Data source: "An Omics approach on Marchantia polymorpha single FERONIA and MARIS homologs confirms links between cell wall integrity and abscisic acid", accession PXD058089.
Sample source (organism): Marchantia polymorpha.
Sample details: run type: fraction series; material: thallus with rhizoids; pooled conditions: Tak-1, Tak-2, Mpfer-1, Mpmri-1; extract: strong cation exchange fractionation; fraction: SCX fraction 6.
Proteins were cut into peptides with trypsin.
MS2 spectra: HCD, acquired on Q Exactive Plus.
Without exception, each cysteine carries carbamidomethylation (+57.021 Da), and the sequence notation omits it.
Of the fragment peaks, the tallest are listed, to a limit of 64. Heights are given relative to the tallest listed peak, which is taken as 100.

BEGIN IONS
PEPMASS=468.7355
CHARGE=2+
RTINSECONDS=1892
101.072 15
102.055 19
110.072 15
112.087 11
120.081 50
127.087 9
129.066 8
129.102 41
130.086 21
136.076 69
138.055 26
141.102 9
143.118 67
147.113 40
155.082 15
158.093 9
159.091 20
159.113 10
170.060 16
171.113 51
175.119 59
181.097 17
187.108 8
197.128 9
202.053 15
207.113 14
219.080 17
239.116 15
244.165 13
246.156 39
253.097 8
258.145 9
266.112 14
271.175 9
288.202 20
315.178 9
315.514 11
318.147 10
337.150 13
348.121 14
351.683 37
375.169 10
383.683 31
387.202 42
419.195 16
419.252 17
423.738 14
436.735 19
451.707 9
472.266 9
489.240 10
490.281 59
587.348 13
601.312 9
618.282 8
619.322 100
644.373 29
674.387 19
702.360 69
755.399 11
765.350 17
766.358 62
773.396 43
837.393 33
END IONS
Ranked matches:
1. VAM[+15.9949]EAMIR [firm, 99%]
Modifications: oxidation on M3
Mass error: -0.4 ppm
Bond coverage: 6 of 7
From protein: Uncharacterized protein (AXG93_4888s1070, A0A176VH96)
Protein positions: 272-279
Protein's organism: Marchantia polymorpha
Observed mass: 935.456 Da
Fragment assignments: 102.055: immonium E, 112.087: immonium R-NH3, 143.118: a2, 158.093: y1-NH3, 171.113: b2, 175.119: y1, 271.175: y2-NH3, 288.202: y2, 318.147: b3, 348.121: int. AM[+15.9949]E, 351.683: y6-CH4SO²⁺, 375.169: y6-NH3²⁺, 383.683: y6²⁺, 436.735: precursor-CH4SO²⁺, 472.266: y4-H2O, 490.281: y4, 601.312: y5-H2O, 619.322: y5, 702.360: y6-CH4SO, 766.358: y6, 773.396: y7-CH4SO, 837.393: y7